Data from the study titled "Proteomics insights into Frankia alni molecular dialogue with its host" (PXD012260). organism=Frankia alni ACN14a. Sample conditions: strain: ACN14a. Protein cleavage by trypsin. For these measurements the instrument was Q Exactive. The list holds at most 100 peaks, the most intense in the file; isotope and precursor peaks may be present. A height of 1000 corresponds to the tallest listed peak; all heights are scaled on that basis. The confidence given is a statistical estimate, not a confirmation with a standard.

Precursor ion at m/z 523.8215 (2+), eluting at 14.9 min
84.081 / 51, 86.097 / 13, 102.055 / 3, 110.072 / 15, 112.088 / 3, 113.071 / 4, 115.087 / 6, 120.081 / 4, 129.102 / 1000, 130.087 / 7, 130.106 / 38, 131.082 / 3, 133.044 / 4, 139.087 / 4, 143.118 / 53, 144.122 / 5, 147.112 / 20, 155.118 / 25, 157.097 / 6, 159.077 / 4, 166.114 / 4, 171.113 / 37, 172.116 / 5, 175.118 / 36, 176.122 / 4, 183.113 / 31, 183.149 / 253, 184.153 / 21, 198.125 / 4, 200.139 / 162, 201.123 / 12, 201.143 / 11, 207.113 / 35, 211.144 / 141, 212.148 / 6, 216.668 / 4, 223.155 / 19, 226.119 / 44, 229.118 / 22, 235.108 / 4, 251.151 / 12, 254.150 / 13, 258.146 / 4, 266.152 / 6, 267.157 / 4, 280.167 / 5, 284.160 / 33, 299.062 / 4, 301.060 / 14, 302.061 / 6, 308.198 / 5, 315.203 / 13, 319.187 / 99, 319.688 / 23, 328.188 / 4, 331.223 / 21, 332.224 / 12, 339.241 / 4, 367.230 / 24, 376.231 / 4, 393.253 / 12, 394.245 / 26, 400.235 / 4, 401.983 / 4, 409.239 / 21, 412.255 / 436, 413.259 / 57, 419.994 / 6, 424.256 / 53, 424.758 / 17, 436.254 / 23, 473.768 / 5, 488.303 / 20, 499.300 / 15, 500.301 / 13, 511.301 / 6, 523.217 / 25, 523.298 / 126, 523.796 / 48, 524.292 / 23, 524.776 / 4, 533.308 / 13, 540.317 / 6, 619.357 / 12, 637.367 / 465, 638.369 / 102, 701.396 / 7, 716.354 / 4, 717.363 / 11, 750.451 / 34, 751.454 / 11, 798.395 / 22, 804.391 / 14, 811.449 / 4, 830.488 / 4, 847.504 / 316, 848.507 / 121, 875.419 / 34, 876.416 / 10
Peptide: AKPLPQPPAK [almost certain]
Chemical formula: C49H83N13O12 | Mass error: +0.0 ppm | Explained intensity: 81% | Bonds covered: 8 of 9 | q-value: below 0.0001 | Protein's organism: Frankia alni
Peaks accounted for: 84.081 imm(K-17) | 86.097 imm(L/I) | 129.102 y1-18 | 130.087 y1-17 | 130.106 y1-18 iso1 | 147.112 y1 | 183.113 b2-17 | 183.149 internal-PL-28 | 184.153 internal-PL-28 iso1 | 198.125 internal-PQ-28 | 200.139 b2 | 201.123 y2-17 | 201.143 b2 iso1 | 211.144 internal-PL | 212.148 internal-PL iso1 | 226.119 internal-PQ | 266.152 internal-PPA | 280.167 b3-17 | 308.198 internal-PLP | 315.203 y3 | 319.187 y6^2 | 319.688 y6^2 iso1 | 339.241 internal-KPL | 393.253 b4-17 | 394.245 y4-18 | 412.255 y4 | 413.259 y4 iso1 | 424.256 y8^2 | 424.758 y8^2 iso1 | 436.254 internal-PLPQ | 488.303 y9^2 | 533.308 internal-PLPQP | 540.317 y5 | 637.367 y6 | 638.369 y6 iso1 | 750.451 y7 | 751.454 y7 iso1 | 847.504 y8 | 848.507 y8 iso1